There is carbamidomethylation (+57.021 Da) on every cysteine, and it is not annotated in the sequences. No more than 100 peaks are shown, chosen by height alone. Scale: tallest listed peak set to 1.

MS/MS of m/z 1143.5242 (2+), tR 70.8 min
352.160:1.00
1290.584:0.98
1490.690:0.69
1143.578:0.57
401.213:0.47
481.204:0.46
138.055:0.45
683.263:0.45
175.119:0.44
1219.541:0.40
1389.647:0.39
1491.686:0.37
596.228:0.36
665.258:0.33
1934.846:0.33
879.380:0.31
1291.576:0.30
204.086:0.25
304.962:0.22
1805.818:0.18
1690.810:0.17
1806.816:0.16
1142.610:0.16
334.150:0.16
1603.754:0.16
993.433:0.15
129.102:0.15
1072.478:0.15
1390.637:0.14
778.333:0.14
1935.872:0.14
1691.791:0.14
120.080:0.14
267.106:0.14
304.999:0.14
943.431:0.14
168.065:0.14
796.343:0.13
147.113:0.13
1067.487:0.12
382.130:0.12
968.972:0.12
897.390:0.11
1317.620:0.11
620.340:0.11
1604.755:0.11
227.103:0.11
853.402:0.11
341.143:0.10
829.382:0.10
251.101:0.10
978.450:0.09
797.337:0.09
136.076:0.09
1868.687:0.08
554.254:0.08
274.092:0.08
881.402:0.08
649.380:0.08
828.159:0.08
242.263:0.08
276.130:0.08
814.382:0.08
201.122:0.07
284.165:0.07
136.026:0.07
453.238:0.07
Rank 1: DVHEDSITVAFENNWQPER (0.99)
Mods: none; Formula: C99H144N28O35; Precursor mass error: -0.5 ppm; Bonds covered: 14 of 18; Source protein: Fragile X messenger ribonucleoprotein 1 (Fmr1, P35922); Location: 22-40; Observed mass: 2285.034 Da
Fragment assignments:
F immonium: 120.080
y(1): 175.119
int. SI: 201.122
int. PE: 227.103
int. HE: 267.106
b(3)-H2O: 334.150
b(3): 352.160
y(3): 401.213
b(4): 481.204
b(5): 596.228
b(6)-H2O: 665.258
b(6): 683.263
b(7)-H2O: 778.333
b(7): 796.343
y(6): 829.382
b(15)^2+: 879.380
b(8): 897.390
y(7): 943.431
b(9)-H2O: 978.450
b(10): 1067.487
y(8): 1072.478
y(9): 1219.541
y(10): 1290.584
y(10) 13C: 1291.576
y(11): 1389.647
y(12): 1490.690
y(12) 13C: 1491.686
y(13): 1603.754
y(13) 13C: 1604.755
y(14): 1690.810
y(15): 1805.818
y(15) 13C: 1806.816

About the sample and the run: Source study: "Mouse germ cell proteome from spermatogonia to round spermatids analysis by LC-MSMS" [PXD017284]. Taxon: Mus musculus. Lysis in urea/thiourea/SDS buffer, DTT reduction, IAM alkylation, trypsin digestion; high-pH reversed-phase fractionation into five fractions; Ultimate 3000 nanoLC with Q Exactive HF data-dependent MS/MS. Sample conditions: material: male germ cells; fraction: fraction 1. Protease used: trypsin. The measurements used Q Exactive HF as the mass spectrometer and HCD for fragmentation.